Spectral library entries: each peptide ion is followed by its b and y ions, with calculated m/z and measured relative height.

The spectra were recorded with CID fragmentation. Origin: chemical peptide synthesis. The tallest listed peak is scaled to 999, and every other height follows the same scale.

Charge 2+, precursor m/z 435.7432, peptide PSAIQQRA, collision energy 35
BEGIN PEAKS
> productMz = 185.092; height = 280; annotation = b2
> productMz = 246.156; height = 90; annotation = y2
> productMz = 251.640; height = 10; annotation = y4(2+)
> productMz = 256.129; height = 290; annotation = b3
> productMz = 308.182; height = 30; annotation = y5(2+)
> productMz = 369.213; height = 370; annotation = b4
> productMz = 374.215; height = 310; annotation = y3
> productMz = 387.217; height = 130; annotation = y7(2+)
> productMz = 391.219; height = 400; annotation = b7(2+)
> productMz = 497.272; height = 90; annotation = b5
> productMz = 502.273; height = 999; annotation = y4
> productMz = 615.357; height = 470; annotation = y5
> productMz = 625.330; height = 30; annotation = b6
> productMz = 686.394; height = 809; annotation = y6
> productMz = 773.426; height = 529; annotation = y7
END PEAKS

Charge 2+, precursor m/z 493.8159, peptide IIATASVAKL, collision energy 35
BEGIN PEAKS
> productMz = 227.175; height = 250; annotation = b2
> productMz = 260.197; height = 50; annotation = y2
> productMz = 298.213; height = 50; annotation = b3
> productMz = 331.234; height = 30; annotation = y3
> productMz = 380.732; height = 20; annotation = y8(2+)
> productMz = 399.260; height = 40; annotation = b4
> productMz = 428.269; height = 300; annotation = b9(2+)
> productMz = 430.302; height = 40; annotation = y4
> productMz = 437.274; height = 20; annotation = y9(2+)
> productMz = 470.297; height = 70; annotation = b5
> productMz = 517.334; height = 90; annotation = y5
> productMz = 557.329; height = 20; annotation = b6
> productMz = 588.372; height = 80; annotation = y6
> productMz = 656.398; height = 50; annotation = b7
> productMz = 689.419; height = 140; annotation = y7
> productMz = 727.435; height = 100; annotation = b8
> productMz = 760.456; height = 999; annotation = y8
> productMz = 855.530; height = 140; annotation = b9
> productMz = 873.540; height = 30; annotation = y9
END PEAKS

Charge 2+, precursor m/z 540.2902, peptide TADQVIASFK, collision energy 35
BEGIN PEAKS
> productMz = 173.092; height = 170; annotation = b2
> productMz = 288.119; height = 140; annotation = b3
> productMz = 294.181; height = 100; annotation = y2
> productMz = 381.213; height = 380; annotation = y3
> productMz = 396.734; height = 20; annotation = y7(2+)
> productMz = 416.178; height = 160; annotation = b4
> productMz = 452.250; height = 470; annotation = y4
> productMz = 454.248; height = 190; annotation = y8(2+)
> productMz = 489.766; height = 40; annotation = y9(2+)
> productMz = 515.246; height = 270; annotation = b5
> productMz = 565.334; height = 669; annotation = y5
> productMz = 628.330; height = 180; annotation = b6
> productMz = 664.403; height = 390; annotation = y6
> productMz = 699.367; height = 160; annotation = b7
> productMz = 786.399; height = 50; annotation = b8
> productMz = 792.461; height = 200; annotation = y7
> productMz = 907.488; height = 999; annotation = y8
> productMz = 933.468; height = 60; annotation = b9
> productMz = 978.525; height = 30; annotation = y9
END PEAKS

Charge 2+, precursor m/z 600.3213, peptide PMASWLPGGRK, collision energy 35
BEGIN PEAKS
> productMz = 229.101; height = 90; annotation = b2
> productMz = 300.138; height = 120; annotation = b3
> productMz = 314.200; height = 10; annotation = y6(2+)
> productMz = 360.235; height = 20; annotation = y3
> productMz = 387.170; height = 80; annotation = b4
> productMz = 417.257; height = 30; annotation = y4
> productMz = 450.756; height = 20; annotation = y8(2+)
> productMz = 486.275; height = 180; annotation = y9(2+)
> productMz = 514.310; height = 999; annotation = y5
> productMz = 527.269; height = 60; annotation = b10(2+)
> productMz = 551.795; height = 110; annotation = y10(2+)
> productMz = 573.249; height = 110; annotation = b5
> productMz = 627.394; height = 320; annotation = y6
> productMz = 686.333; height = 240; annotation = b6
> productMz = 783.386; height = 20; annotation = b7
> productMz = 813.473; height = 200; annotation = y7
> productMz = 840.407; height = 110; annotation = b8
> productMz = 900.505; height = 190; annotation = y8
> productMz = 971.542; height = 250; annotation = y9
> productMz = 1053.530; height = 30; annotation = b10
> productMz = 1102.583; height = 20; annotation = y10
END PEAKS

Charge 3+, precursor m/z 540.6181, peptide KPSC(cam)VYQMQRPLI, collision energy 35
BEGIN PEAKS
> productMz = 226.155; height = 20; annotation = b2
> productMz = 245.186; height = 20; annotation = y2
> productMz = 313.187; height = 40; annotation = b3
> productMz = 342.239; height = 150; annotation = y3
> productMz = 368.178; height = 100; annotation = b6(2+)
> productMz = 379.223; height = 100; annotation = y6(2+)
> productMz = 432.208; height = 200; annotation = b7(2+)
> productMz = 443.252; height = 110; annotation = y7(2+)
> productMz = 473.218; height = 50; annotation = b4
> productMz = 497.728; height = 220; annotation = b8(2+)
> productMz = 498.340; height = 360; annotation = y4
> productMz = 524.784; height = 90; annotation = y8(2+)
> productMz = 561.757; height = 140; annotation = b9(2+)
> productMz = 572.286; height = 200; annotation = b5
> productMz = 574.318; height = 20; annotation = y9(2+)
> productMz = 626.398; height = 500; annotation = y5
> productMz = 639.808; height = 609; annotation = b10(2+)
> productMz = 654.334; height = 20; annotation = y10(2+)
> productMz = 688.334; height = 50; annotation = b11(2+)
> productMz = 697.850; height = 10; annotation = y11(2+)
> productMz = 735.349; height = 260; annotation = b6
> productMz = 744.876; height = 999; annotation = b12(2+)
> productMz = 746.376; height = 230; annotation = y12(2+)
> productMz = 757.439; height = 470; annotation = y6
> productMz = 863.408; height = 130; annotation = b7
> productMz = 885.497; height = 100; annotation = y7
> productMz = 994.448; height = 40; annotation = b8
END PEAKS

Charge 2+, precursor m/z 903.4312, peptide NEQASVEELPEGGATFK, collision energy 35
BEGIN PEAKS
> productMz = 372.151; height = 40; annotation = b3
> productMz = 395.229; height = 30; annotation = y3
> productMz = 443.188; height = 60; annotation = b4
> productMz = 523.287; height = 20; annotation = y5
> productMz = 530.221; height = 20; annotation = b5
> productMz = 580.309; height = 50; annotation = y6
> productMz = 629.289; height = 60; annotation = b6
> productMz = 709.352; height = 10; annotation = y7
> productMz = 758.332; height = 50; annotation = b7
> productMz = 781.888; height = 90; annotation = y15(2+)
> productMz = 806.404; height = 999; annotation = y8
> productMz = 887.374; height = 100; annotation = b8
> productMz = 919.488; height = 260; annotation = y9
> productMz = 1000.458; height = 380; annotation = b9
> productMz = 1048.531; height = 170; annotation = y10
> productMz = 1177.573; height = 569; annotation = y11
> productMz = 1226.554; height = 30; annotation = b11
> productMz = 1276.642; height = 90; annotation = y12
> productMz = 1340.596; height = 10; annotation = b13
> productMz = 1363.674; height = 190; annotation = y13
> productMz = 1411.634; height = 30; annotation = b14
> productMz = 1434.711; height = 90; annotation = y14
> productMz = 1512.681; height = 20; annotation = b15
> productMz = 1659.750; height = 20; annotation = b16
END PEAKS

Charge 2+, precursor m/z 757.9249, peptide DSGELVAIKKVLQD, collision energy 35
BEGIN PEAKS
> productMz = 260.088; height = 20; annotation = b3
> productMz = 262.103; height = 50; annotation = y2
> productMz = 375.187; height = 70; annotation = y3
> productMz = 389.130; height = 120; annotation = b4
> productMz = 422.269; height = 10; annotation = y7(2+)
> productMz = 457.253; height = 90; annotation = b9(2+)
> productMz = 474.256; height = 60; annotation = y4
> productMz = 502.214; height = 230; annotation = b5
> productMz = 507.321; height = 60; annotation = y9(2+)
> productMz = 521.301; height = 20; annotation = b10(2+)
> productMz = 563.863; height = 230; annotation = y10(2+)
> productMz = 570.835; height = 40; annotation = b11(2+)
> productMz = 601.283; height = 170; annotation = b6
> productMz = 602.351; height = 310; annotation = y5
> productMz = 627.377; height = 90; annotation = b12(2+)
> productMz = 628.385; height = 70; annotation = y11(2+)
> productMz = 656.895; height = 110; annotation = y12(2+)
> productMz = 672.320; height = 220; annotation = b7
> productMz = 691.406; height = 220; annotation = b13(2+)
> productMz = 700.411; height = 999; annotation = y13(2+)
> productMz = 730.446; height = 509; annotation = y6
> productMz = 785.404; height = 160; annotation = b8
> productMz = 843.530; height = 410; annotation = y7
> productMz = 913.499; height = 30; annotation = b9
> productMz = 914.567; height = 839; annotation = y8
> productMz = 1013.635; height = 360; annotation = y9
> productMz = 1041.594; height = 110; annotation = b10
> productMz = 1126.719; height = 120; annotation = y10
> productMz = 1140.662; height = 240; annotation = b11
> productMz = 1253.746; height = 290; annotation = b12
> productMz = 1255.762; height = 20; annotation = y11
END PEAKS

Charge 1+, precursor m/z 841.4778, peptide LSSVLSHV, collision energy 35
BEGIN PEAKS
> productMz = 255.145; height = 200; annotation = y2
> productMz = 342.177; height = 360; annotation = y3
> productMz = 387.224; height = 30; annotation = b4
> productMz = 455.261; height = 240; annotation = y4
> productMz = 500.308; height = 30; annotation = b5
> productMz = 554.330; height = 100; annotation = y5
> productMz = 587.340; height = 70; annotation = b6
> productMz = 641.362; height = 190; annotation = y6
> productMz = 724.399; height = 999; annotation = b7
> productMz = 728.394; height = 40; annotation = y7
END PEAKS

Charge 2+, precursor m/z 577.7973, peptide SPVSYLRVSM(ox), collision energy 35
BEGIN PEAKS
> productMz = 166.053; height = 40; annotation = y1
> productMz = 185.092; height = 60; annotation = b2
> productMz = 253.085; height = 160; annotation = y2
> productMz = 284.160; height = 240; annotation = b3
> productMz = 352.154; height = 90; annotation = y3
> productMz = 371.193; height = 120; annotation = b4
> productMz = 392.705; height = 60; annotation = y6(2+)
> productMz = 436.221; height = 10; annotation = y7(2+)
> productMz = 451.758; height = 20; annotation = b8(2+)
> productMz = 485.755; height = 180; annotation = y8(2+)
> productMz = 495.274; height = 60; annotation = b9(2+)
> productMz = 508.255; height = 420; annotation = y4
> productMz = 534.256; height = 420; annotation = b5
> productMz = 621.339; height = 659; annotation = y5
> productMz = 647.340; height = 130; annotation = b6
> productMz = 784.402; height = 539; annotation = y6
> productMz = 803.441; height = 190; annotation = b7
> productMz = 871.434; height = 999; annotation = y7
> productMz = 902.509; height = 280; annotation = b8
> productMz = 970.503; height = 210; annotation = y8
> productMz = 989.541; height = 240; annotation = b9
END PEAKS

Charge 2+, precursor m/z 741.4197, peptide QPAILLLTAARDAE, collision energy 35
BEGIN PEAKS
> productMz = 334.124; height = 69; annotation = y3
> productMz = 367.177; height = 69; annotation = y7(2+)
> productMz = 410.240; height = 34; annotation = b4
> productMz = 480.261; height = 551; annotation = y9(2+)
> productMz = 490.226; height = 413; annotation = y4
> productMz = 523.324; height = 103; annotation = b5
> productMz = 561.263; height = 620; annotation = y5
> productMz = 574.861; height = 69; annotation = b11(2+)
> productMz = 593.346; height = 344; annotation = y11(2+)
> productMz = 628.864; height = 69; annotation = y12(2+)
> productMz = 632.300; height = 964; annotation = y6
> productMz = 636.408; height = 172; annotation = b6
> productMz = 667.893; height = 999; annotation = b13(2+)
> productMz = 677.390; height = 103; annotation = y13(2+)
> productMz = 733.348; height = 586; annotation = y7
> productMz = 749.492; height = 69; annotation = b7
> productMz = 846.432; height = 930; annotation = y8
> productMz = 850.540; height = 138; annotation = b8
> productMz = 921.577; height = 138; annotation = b9
> productMz = 959.516; height = 723; annotation = y9
> productMz = 992.614; height = 138; annotation = b10
> productMz = 1072.600; height = 448; annotation = y10
> productMz = 1148.715; height = 138; annotation = b11
> productMz = 1185.684; height = 69; annotation = y11
> productMz = 1256.721; height = 69; annotation = y12
> productMz = 1263.742; height = 34; annotation = b12
> productMz = 1334.779; height = 34; annotation = b13
END PEAKS

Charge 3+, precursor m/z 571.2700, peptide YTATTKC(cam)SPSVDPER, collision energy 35
BEGIN PEAKS
> productMz = 175.119; height = 20; annotation = y1
> productMz = 265.118; height = 120; annotation = b2
> productMz = 400.201; height = 220; annotation = y7(2+)
> productMz = 401.214; height = 250; annotation = y3
> productMz = 437.203; height = 20; annotation = b4
> productMz = 443.717; height = 60; annotation = y8(2+)
> productMz = 457.208; height = 70; annotation = b8(2+)
> productMz = 505.734; height = 20; annotation = b9(2+)
> productMz = 516.241; height = 160; annotation = y4
> productMz = 523.732; height = 20; annotation = y9(2+)
> productMz = 538.251; height = 20; annotation = b5
> productMz = 549.250; height = 80; annotation = b10(2+)
> productMz = 587.780; height = 60; annotation = y10(2+)
> productMz = 598.784; height = 30; annotation = b11(2+)
> productMz = 615.310; height = 80; annotation = y5
> productMz = 638.304; height = 130; annotation = y11(2+)
> productMz = 656.298; height = 150; annotation = b12(2+)
> productMz = 666.346; height = 10; annotation = b6
> productMz = 688.827; height = 230; annotation = y12(2+)
> productMz = 702.342; height = 80; annotation = y6
> productMz = 724.346; height = 999; annotation = y13(2+)
> productMz = 774.870; height = 120; annotation = y14(2+)
> productMz = 799.394; height = 140; annotation = y7
> productMz = 826.376; height = 20; annotation = b7
> productMz = 913.408; height = 120; annotation = b8
END PEAKS

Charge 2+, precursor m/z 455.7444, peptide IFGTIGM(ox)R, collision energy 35
BEGIN PEAKS
> productMz = 175.119; height = 110; annotation = y1
> productMz = 246.634; height = 20; annotation = y4(2+)
> productMz = 261.160; height = 350; annotation = b2
> productMz = 318.181; height = 110; annotation = b3
> productMz = 322.154; height = 20; annotation = y2
> productMz = 325.668; height = 20; annotation = y6(2+)
> productMz = 379.176; height = 210; annotation = y3
> productMz = 399.202; height = 120; annotation = y7(2+)
> productMz = 419.229; height = 90; annotation = b4
> productMz = 492.260; height = 160; annotation = y4
> productMz = 532.313; height = 80; annotation = b5
> productMz = 593.308; height = 60; annotation = y5
> productMz = 650.329; height = 999; annotation = y6
> productMz = 736.370; height = 110; annotation = b7
> productMz = 797.397; height = 80; annotation = y7
END PEAKS